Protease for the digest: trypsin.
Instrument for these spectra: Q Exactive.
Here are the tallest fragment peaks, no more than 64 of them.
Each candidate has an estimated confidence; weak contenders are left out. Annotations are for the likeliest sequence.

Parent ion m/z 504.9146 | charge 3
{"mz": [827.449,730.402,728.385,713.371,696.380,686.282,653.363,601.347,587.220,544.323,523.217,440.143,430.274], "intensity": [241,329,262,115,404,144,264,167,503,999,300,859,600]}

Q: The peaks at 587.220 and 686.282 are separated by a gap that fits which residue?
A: The peaks are 99.062 apart, matching valine (V) with residue mass 99.068.

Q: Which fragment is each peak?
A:
y4 430.274
y5 544.323
y6 730.402
y7 827.449
b3 440.143
b4 587.220
b5 686.282
y6-NH3 713.371
b4-CH4SO 523.217

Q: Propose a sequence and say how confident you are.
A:
* M(+15.99)YEFVPWNGVVR (high, 99%)